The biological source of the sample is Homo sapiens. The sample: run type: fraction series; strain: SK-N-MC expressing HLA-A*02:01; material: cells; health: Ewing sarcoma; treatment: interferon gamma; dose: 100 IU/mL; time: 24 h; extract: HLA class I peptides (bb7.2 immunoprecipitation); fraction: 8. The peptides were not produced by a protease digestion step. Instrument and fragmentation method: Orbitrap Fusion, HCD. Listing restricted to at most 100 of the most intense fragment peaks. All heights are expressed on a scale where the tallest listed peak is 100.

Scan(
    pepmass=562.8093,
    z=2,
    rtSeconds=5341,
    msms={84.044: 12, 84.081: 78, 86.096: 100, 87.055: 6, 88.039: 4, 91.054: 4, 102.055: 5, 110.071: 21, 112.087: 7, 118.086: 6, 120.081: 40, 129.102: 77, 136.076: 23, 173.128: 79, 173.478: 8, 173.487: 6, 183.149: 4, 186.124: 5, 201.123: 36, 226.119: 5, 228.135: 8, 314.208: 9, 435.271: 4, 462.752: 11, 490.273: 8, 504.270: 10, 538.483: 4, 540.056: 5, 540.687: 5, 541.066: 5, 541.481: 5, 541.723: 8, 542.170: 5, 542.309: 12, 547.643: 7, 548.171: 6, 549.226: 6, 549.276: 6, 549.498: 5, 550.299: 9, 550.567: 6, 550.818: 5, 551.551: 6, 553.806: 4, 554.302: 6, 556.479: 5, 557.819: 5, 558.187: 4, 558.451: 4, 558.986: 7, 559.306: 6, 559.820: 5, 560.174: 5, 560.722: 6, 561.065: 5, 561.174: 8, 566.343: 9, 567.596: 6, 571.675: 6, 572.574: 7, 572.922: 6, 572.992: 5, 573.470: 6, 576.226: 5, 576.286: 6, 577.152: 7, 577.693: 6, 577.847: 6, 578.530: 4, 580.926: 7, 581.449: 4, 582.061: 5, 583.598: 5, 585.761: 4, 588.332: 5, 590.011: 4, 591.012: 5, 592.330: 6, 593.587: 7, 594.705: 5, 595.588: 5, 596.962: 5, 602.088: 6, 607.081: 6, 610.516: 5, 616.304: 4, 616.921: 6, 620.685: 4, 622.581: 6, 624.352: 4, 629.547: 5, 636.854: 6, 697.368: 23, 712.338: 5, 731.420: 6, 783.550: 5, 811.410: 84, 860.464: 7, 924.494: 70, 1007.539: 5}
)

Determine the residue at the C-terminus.
Valine, written V.

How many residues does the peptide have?
9 residues in total.

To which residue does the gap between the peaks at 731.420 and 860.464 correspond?
With a residue mass of 129.043, glutamate (E) matches the gap of 129.044.

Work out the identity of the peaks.
118.086 y1; 550.299 y4; 697.368 y5; 811.410 y6; 924.494 y7; 462.752 y7++; 201.123 b2; 314.208 b3; 731.420 b6; 860.464 b7; 1007.539 b8; 504.270 b8++; 173.128 a2; 553.806 precursor-H2O++; 228.135 int IN; 84.044 E-H2O immonium; 86.096 L/I immonium; 87.055 N immonium; 102.055 E immonium; 112.087 R-NH3 immonium; 120.081 F immonium

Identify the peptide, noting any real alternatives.
SLINFREFV 0.99